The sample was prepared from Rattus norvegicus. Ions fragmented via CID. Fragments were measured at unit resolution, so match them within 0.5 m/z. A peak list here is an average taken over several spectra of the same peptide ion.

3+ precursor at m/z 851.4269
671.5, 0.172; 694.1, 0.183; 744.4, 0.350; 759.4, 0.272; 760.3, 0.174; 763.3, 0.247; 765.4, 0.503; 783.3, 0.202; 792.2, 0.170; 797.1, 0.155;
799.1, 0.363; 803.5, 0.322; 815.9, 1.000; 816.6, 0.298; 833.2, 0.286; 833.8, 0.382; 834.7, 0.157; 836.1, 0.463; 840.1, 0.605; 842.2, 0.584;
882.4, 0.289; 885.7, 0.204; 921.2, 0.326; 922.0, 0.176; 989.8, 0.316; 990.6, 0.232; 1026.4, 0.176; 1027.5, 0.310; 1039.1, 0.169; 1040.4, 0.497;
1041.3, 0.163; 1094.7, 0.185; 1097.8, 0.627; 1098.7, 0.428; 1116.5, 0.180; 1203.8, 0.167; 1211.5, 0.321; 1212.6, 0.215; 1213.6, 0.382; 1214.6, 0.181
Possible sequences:
* GSDVDTHAVSLEKGEGLILEHSMK 99%
Cleavages seen: 13 of 23
From protein: Amino acid transporter heavy chain SLC3A1 (Slc3a1, Q64319)
Protein positions: 628-651
Species: Rattus norvegicus
Peak identities: 671.5 (y12(2+)) | 744.4 (y6) | 763.3 (b15(2+)) | 783.3 (b8) | 792.2 (b16(2+) or y14(2+)) | 803.5 (y22(3+)) | 836.1 (y15(2+)) | 882.4 (b9) | 885.7 (y16(2+)) | 921.2 (y17(2+)) | 989.8 (y18(2+)) | 1027.5 (y9) | 1040.4 (y19(2+)) | 1094.7 (b21(2+)) | 1097.8 (y20(2+)) | 1203.8 (b23(2+)) | 1211.5 (b12) | 1212.6 (b12+i) | 1213.6 (y11) | 1214.6 (y11+i)